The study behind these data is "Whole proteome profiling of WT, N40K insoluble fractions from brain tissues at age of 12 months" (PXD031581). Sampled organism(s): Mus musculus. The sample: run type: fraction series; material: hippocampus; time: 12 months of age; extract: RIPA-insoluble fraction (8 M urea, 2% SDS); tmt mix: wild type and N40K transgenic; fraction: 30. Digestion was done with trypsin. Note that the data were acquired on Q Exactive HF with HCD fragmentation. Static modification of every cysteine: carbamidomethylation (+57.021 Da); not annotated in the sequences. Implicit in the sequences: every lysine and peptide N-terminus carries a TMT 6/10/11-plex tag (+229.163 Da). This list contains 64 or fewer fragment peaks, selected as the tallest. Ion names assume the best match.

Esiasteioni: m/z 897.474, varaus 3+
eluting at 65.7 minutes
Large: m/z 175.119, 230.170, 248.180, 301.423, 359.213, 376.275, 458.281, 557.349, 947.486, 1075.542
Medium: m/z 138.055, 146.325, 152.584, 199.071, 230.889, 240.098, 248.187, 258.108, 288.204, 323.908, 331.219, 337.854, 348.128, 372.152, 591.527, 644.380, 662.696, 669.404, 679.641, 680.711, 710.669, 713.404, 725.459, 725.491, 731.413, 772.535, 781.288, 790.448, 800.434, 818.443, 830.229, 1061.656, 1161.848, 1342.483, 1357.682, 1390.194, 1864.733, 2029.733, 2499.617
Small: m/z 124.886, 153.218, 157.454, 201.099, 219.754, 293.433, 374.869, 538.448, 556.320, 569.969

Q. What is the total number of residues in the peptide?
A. The peptide is 21 residues long.

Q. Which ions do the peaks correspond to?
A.
175.119	y1 +R
331.219	y2 +R
359.213	b1 +Q(deam)
458.281	b2 +V
557.349	b3 +V
644.380	b4 +S
731.413	b5 +S
818.443	b6 +S
947.486	b7 +E
1075.542	b8 +Q
556.320	y4-NH3
669.404	y5-NH3
1357.682	y11-NH3
713.404	b5-H2O
800.434	b6-H2O
790.448	a6
230.170	intact tag

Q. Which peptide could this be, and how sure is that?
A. Q(deam)VVSSSEQLQSCQAEIIELRR (99%)

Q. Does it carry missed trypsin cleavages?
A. After R20; 1 in total.